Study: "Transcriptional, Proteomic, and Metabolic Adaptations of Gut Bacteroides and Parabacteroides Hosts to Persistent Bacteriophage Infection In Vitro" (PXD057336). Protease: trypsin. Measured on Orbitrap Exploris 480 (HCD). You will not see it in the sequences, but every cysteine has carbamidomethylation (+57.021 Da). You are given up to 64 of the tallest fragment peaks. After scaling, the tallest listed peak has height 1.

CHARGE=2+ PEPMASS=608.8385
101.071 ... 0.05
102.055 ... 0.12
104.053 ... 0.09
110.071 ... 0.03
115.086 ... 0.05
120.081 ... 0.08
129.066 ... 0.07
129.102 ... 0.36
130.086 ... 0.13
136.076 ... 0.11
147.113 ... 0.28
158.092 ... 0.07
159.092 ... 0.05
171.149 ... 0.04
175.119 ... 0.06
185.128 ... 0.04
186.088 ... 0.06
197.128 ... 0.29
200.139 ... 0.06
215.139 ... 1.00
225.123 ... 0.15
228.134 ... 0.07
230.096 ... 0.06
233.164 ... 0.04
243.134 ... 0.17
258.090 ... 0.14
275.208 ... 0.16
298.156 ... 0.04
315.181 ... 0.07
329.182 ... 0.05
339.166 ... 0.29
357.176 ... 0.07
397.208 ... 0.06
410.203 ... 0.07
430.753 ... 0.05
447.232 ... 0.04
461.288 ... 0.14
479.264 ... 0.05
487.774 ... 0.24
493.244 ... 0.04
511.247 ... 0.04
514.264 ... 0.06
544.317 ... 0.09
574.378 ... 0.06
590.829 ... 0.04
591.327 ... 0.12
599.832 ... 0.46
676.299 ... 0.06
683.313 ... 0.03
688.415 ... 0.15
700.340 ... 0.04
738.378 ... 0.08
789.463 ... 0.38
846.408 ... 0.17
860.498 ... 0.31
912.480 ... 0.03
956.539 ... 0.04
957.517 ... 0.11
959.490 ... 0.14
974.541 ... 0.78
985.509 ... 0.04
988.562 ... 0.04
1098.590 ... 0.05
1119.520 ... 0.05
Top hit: EINATNLWKK, probability 99%
Mods: none
Precursor error: +1.0 ppm
Share of listed intensity explained: 73%
Backbone bonds with an ion: 8 of 9
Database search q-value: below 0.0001
Order taken from the database: N6-L7
Explained peaks:
mz,ion
147.113,y1
275.208,y2
461.288,y3
688.415,y5
789.463,y6
860.498,y7
430.753,y7 2+
974.541,y8
487.774,y8 2+
544.317,y9 2+
243.134,b2
357.176,b3
129.102,y1-H2O
130.086,y1-NH3
956.539,y8-H2O
957.517,y8-NH3
479.264,y8-NH3 2+
225.123,b2-H2O
339.166,b3-H2O
410.203,b4-H2O
511.247,b5-H2O
738.378,b7-H2O
102.055,a1
215.139,a2
329.182,a3
599.832,precursor-H2O 2+
158.092,internal-NA-CO
186.088,internal-NA
200.139,internal-IN-CO
228.134,internal-IN
315.181,internal-WK
159.092,immonium W